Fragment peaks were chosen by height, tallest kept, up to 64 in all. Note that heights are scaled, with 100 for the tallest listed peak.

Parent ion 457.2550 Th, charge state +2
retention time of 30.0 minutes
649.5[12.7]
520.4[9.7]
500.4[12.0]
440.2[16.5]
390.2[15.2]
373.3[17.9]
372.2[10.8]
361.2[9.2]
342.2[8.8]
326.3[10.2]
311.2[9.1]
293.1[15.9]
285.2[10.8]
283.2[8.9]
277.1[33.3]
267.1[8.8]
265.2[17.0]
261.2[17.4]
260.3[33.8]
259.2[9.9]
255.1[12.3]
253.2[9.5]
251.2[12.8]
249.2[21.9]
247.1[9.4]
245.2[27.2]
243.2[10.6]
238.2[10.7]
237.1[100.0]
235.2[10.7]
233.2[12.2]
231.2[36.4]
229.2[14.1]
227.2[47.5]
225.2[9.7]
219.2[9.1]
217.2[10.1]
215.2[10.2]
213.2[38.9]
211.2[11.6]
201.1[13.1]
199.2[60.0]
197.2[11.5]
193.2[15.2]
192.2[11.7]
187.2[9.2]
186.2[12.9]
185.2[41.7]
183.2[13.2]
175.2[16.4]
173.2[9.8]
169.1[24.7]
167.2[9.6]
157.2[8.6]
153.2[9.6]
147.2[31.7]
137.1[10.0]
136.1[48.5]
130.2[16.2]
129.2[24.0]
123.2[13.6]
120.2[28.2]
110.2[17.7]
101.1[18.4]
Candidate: TYEFLLK, near certain, 98%
Calculated monoisotopic mass: 912.4957 Da
Precursor mass error: -0.2 ppm
Matched intensity: 28%
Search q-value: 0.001
Taxon: Apis mellifera
Neutral mass: 912.495 Da
Stretches of unproven order: T1-Y2
Fragment matches:
147.2,y1 +K
260.3,y2 +L
373.3,y3 +L
520.4,y4 +F
649.5,y5 +E
265.2,b2 +TY
129.2,y1-H2O
247.1,b2-H2O
237.1,a2
120.2,imm F
136.1,imm Y

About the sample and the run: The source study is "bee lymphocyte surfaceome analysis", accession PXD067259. The sample was prepared from Apis mellifera. The sample: material: hemocytes; extract: cell-surface tryptic shaving peptides. Digestion protease: trypsin. Instrument = Orbitrap Exploris 240; fragmentation = HCD. Fragment m/z values are accurate only to about 0.5.